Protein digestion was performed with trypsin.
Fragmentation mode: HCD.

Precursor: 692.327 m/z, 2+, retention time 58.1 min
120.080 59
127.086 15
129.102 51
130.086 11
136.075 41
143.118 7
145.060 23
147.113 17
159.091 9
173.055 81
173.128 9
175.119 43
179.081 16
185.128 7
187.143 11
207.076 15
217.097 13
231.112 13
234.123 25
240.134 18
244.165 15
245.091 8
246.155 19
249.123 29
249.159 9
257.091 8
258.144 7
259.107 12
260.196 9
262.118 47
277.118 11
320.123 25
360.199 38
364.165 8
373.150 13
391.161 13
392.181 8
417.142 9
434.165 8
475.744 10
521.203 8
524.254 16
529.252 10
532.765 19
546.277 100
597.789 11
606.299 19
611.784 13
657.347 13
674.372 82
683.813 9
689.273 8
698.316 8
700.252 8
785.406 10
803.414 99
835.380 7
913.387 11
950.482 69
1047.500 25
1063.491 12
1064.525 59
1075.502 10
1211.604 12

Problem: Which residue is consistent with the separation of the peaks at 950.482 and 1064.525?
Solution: The gap comes to 114.043. The residue that fits is asparagine (N), residue mass 114.043.

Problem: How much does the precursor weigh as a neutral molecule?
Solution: The calculation (m/z − 1.00728) × 2 returns 1382.639 Da.

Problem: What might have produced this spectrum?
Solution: (+43.01)-EFNFEKWNAR (prob. 0.99)

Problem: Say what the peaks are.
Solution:
120.080  immonium F
145.060  a1
159.091  immonium W
173.055  b1
175.119  y1
234.123  internal FN-CO
240.134  internal EK-H2O
246.155  y2
249.123  internal FE-CO
258.144  internal EK
259.107  internal FE-H2O
262.118  internal FN
277.118  internal FE
320.123  b2
360.199  y3
373.150  internal NFE-H2O
391.161  internal NFE
417.142  b3-NH3
434.165  b3
475.744  y7²⁺
524.254  y8-NH3²⁺
529.252  y4-NH3
532.765  y8²⁺
546.277  y4
597.789  y9-NH3²⁺
606.299  y9²⁺
657.347  y5-NH3
674.372  y5
683.813  precursor-NH3²⁺
785.406  y6-H2O
803.414  y6
950.482  y7
1047.500  y8-NH3
1064.525  y8